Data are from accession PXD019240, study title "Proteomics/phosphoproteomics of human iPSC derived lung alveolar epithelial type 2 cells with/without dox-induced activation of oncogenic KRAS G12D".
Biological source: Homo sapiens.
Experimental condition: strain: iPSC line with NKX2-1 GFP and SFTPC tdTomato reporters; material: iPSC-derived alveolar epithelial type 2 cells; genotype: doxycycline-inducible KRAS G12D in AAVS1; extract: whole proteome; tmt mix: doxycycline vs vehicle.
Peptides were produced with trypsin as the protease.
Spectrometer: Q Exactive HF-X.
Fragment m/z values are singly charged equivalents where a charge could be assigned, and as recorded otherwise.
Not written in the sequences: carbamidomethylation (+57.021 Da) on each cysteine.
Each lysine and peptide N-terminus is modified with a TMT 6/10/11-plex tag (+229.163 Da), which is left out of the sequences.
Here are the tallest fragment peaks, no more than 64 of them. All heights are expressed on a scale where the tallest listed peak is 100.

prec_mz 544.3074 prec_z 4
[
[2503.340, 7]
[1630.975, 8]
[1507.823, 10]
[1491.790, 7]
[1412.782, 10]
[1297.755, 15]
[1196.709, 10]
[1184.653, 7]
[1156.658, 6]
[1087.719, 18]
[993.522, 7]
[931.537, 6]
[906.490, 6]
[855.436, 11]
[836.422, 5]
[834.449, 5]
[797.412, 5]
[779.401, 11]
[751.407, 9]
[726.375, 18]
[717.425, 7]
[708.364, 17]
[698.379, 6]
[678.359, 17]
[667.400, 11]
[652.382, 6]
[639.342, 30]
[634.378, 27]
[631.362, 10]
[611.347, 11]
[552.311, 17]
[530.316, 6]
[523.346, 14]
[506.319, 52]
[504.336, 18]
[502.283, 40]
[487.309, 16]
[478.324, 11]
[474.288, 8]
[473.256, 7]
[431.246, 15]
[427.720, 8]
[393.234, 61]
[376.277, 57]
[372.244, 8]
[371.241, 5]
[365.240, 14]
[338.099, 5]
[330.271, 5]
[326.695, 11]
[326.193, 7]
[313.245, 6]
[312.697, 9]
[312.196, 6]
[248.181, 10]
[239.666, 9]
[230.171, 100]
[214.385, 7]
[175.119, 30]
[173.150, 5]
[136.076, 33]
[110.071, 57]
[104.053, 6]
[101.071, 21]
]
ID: YIQQDTKGDYQK (confidence 99%)
Theoretical neutral mass: 2173.1988 Da; Error: +0.8 ppm; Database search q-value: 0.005; Peptide ends: one end was not made by the enzyme; Residues whose order the peaks leave open: K7-D9
Fragment annotation:
[
[2503.340, 7] unknown
[1630.975, 8] unknown
[1507.823, 10] b9+
[1491.790, 7] unknown
[1412.782, 10] y8+
[1297.755, 15] y7+
[1196.709, 10] y6+
[1184.653, 7] unknown
[1156.658, 6] unknown
[1087.719, 18] unknown
[993.522, 7] unknown
[931.537, 6] unknown
[906.490, 6] unknown
[855.436, 11] unknown
[836.422, 5] unknown
[834.449, 5] unknown
[797.412, 5] unknown
[779.401, 11] unknown
[751.407, 9] unknown
[726.375, 18] unknown
[717.425, 7] unknown
[708.364, 17] unknown
[698.379, 6] y8-NH3++
[678.359, 17] unknown
[667.400, 11] y3+
[652.382, 6] unknown
[639.342, 30] unknown
[634.378, 27] b3+
[631.362, 10] int DTKG
[611.347, 11] unknown
[552.311, 17] unknown
[530.316, 6] int KGD
[523.346, 14] unknown
[506.319, 52] b2+
[504.336, 18] y2+
[502.283, 40] unknown
[487.309, 16] y2-NH3+
[478.324, 11] a2+
[474.288, 8] unknown
[473.256, 7] unknown
[431.246, 15] unknown
[427.720, 8] unknown
[393.234, 61] b1+
[376.277, 57] y1+
[372.244, 8] unknown
[371.241, 5] unknown
[365.240, 14] a1+
[338.099, 5] unknown
[330.271, 5] unknown
[326.695, 11] unknown
[326.193, 7] unknown
[313.245, 6] unknown
[312.697, 9] unknown
[312.196, 6] unknown
[248.181, 10] unknown
[239.666, 9] unknown
[230.171, 100] intact tag
[214.385, 7] unknown
[175.119, 30] unknown
[173.150, 5] unknown
[136.076, 33] Imm-Y
[110.071, 57] unknown
[104.053, 6] unknown
[101.071, 21] Imm-Q
]